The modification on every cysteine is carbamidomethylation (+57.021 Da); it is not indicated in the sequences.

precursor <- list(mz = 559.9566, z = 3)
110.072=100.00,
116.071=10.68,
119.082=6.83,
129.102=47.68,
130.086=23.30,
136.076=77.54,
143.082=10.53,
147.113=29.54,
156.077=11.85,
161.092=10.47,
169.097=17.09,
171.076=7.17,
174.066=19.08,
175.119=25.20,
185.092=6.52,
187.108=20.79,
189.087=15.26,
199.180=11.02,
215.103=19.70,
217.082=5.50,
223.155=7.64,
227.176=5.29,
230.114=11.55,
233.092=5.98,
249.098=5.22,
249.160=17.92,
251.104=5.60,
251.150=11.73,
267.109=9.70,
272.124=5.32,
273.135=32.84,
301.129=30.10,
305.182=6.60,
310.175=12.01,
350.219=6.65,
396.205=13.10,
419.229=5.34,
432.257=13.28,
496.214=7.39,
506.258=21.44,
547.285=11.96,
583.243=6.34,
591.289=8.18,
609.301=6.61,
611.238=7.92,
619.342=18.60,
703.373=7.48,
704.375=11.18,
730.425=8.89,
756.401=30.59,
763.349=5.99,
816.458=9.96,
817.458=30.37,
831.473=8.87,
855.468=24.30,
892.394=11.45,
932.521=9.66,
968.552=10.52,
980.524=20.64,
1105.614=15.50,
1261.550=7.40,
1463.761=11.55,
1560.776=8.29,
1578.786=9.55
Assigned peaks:
147.113	y1+ +K
305.182	y3+ +GT
419.229	y4+ +N
506.258	y5+ +S
619.342	y6+ +L
310.175	y6++
756.401	y7+ +H
855.468	y8+ +V
968.552	y9+ +I
1105.614	y10+ +H
1463.761	y13+ +TQE
1578.786	y14+ +D
215.103	b2+ +VD
129.102	y1-H2O+
130.086	y1-NH3+
116.071	y2-NH3++
1560.776	y14-H2O+
187.108	a2+
350.219	HIV internal
496.214	TQEH internal
110.072	imm(H)
Sequence: VDTQEHIVHLSNGTK
ID confidence: firm, 99%
Modified residues: none
Formula: C71H116N22O25
Monoisotopic mass: 1676.8482 Da
Mass error: -0.1 ppm
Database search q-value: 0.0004

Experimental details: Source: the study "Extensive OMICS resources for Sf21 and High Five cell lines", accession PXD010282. The study's record names Spodoptera frugiperda and Trichoplusia ni. Experimental condition: strain: Sf21; material: cells; extract: tryptic peptides, high pH reversed-phase prefractionated; method: MaxQuant Andromeda peak list, HCD FTMS. Digestion was done with trypsin. Fragment m/z values are singly charged equivalents where a charge could be assigned, and as recorded otherwise.